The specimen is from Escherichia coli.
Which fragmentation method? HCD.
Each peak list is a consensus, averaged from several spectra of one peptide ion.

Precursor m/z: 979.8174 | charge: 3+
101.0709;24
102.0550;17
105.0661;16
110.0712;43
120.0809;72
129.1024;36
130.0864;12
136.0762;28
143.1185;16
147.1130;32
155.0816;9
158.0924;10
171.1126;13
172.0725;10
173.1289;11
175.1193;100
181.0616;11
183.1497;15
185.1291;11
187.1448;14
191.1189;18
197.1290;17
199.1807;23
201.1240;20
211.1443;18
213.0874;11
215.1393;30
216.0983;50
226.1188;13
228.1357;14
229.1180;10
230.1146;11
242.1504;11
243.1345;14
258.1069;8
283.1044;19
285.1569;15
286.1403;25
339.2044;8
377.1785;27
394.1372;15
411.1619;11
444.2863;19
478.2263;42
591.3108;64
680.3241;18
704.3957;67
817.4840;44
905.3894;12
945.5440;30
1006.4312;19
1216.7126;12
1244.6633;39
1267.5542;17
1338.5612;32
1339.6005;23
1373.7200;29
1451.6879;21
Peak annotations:
101.0709 Imm-Q
102.0550 Imm-E
110.0712 Imm-H
120.0809 Imm-F
158.0924 y1-NH3
172.0725 int. GN
175.1193 y1
185.1291 int. AL
187.1448 int. LT-CO
197.1290 int. LT-H2O
215.1393 int. LT
216.0983 b2
230.1146 int. QE-CO
242.1504 int. QI
243.1345 int. LE
258.1069 int. QE
377.1785 y3
478.2263 y4
591.3108 y5
704.3957 y6
817.4840 y7
905.3894 b7
945.5440 y8
1006.4312 b8
1244.6633 y11
1267.5542 b10
1373.7200 y12
Peptide call: SQEEFFHTFNALLEGNQQIILTSDR - near certain
Modifications: none
Calculated monoisotopic mass: 2936.4305 Da
Order not shown by the fragments: S1-Q2, E3-H7, F9-N10, A11-L13, G15-Q17, S23-D24